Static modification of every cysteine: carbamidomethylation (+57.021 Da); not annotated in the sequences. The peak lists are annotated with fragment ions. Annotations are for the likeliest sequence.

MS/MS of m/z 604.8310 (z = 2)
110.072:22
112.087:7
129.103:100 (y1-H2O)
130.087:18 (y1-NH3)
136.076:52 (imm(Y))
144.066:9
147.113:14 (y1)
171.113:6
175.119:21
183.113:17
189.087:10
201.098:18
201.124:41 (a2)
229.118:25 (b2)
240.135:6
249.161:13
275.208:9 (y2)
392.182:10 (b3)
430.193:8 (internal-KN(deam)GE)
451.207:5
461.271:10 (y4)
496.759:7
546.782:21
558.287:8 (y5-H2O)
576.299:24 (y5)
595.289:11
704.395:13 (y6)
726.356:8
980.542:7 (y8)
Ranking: {"EVYIKN(deam)GEKK": 0.99}
Formula: C54H89N13O18; Theoretical neutral mass: 1207.6449 Da; Explained intensity: 65%; Cleavages seen: 7 of 9; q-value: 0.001; Precursor neutral mass: 1207.647 Da; Residues whose order the peaks leave open: E1-V2, G7-E8

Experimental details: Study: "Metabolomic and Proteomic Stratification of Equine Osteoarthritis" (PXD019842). Source organism: Equus caballus. Conditions of this sample: material: synovial fluid; extract: native (no depletion). The peptides result from digestion with trypsin. Instrument: Q Exactive.